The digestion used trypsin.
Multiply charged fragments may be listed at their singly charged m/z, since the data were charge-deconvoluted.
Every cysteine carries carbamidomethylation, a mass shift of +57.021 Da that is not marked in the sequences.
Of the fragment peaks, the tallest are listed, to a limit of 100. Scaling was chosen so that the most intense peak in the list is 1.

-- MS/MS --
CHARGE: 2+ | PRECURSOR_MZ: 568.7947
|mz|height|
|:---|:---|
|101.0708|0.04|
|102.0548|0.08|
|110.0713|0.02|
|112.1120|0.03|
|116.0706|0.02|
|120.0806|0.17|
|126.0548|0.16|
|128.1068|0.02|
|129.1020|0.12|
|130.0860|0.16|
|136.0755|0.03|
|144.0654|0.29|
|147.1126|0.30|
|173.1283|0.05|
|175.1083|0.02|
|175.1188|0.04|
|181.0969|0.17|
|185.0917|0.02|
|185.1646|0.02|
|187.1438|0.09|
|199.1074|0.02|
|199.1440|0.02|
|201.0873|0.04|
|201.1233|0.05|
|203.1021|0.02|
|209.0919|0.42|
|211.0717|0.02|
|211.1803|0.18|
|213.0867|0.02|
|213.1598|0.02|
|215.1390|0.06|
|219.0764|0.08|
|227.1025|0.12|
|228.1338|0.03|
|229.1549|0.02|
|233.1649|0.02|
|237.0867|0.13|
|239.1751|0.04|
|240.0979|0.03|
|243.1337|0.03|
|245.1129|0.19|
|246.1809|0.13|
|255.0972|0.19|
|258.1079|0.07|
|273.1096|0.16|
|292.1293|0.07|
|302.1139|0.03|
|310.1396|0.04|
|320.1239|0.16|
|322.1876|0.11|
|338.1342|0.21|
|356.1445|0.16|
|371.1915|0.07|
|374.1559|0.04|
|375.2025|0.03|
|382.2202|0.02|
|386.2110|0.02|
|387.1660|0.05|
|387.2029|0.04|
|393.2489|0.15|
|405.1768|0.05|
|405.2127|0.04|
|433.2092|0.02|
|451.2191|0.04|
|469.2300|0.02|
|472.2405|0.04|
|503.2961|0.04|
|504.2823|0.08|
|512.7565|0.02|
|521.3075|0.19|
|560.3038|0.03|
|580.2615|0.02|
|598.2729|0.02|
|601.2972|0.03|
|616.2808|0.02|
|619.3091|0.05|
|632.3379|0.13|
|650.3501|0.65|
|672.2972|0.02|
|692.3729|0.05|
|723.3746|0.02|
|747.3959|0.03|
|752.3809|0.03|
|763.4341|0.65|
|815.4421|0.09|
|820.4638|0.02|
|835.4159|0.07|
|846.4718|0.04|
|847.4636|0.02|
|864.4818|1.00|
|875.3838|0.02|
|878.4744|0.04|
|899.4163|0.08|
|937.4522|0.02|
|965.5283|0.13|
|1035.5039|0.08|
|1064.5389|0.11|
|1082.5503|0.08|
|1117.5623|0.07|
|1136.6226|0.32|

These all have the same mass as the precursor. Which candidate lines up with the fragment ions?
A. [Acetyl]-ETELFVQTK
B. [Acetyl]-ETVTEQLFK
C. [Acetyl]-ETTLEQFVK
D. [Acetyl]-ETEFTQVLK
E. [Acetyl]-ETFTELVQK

Answer: C

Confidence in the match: high
Ion assignments: 147.11 (y1), 246.18 (y2), 393.25 (y3), 521.31 (y4), 650.35 (y5), 763.43 (y6), 382.22 (y6(2+)), 864.48 (y7), 965.53 (y8), 273.11 (b2), 374.16 (b3), 616.28 (b5), 129.10 (y1-18), 130.09 (y1-17), 229.15 (y2-17), 503.30 (y4-18), 504.28 (y4-17), 632.34 (y5-18), 846.47 (y7-18), 255.10 (b2-18), 356.14 (b3-18), 469.23 (b4-18), 598.27 (b5-18), 144.07 (a1), 245.11 (a2), 175.11 (int TT-28), 185.09 (int TT-18), 187.14 (int TL-28), 203.10 (int TT), 215.14 (int TL), 240.10 (int EQ-18), 243.13 (int LE), 258.11 (int EQ), 371.19 (int LEQ), 375.20 (int QFV), 387.17 (int EQF-18), 405.18 (int EQF), 472.24 (int TLEQ), 101.07 (imm. Q), 102.05 (imm. E), 120.08 (imm. F)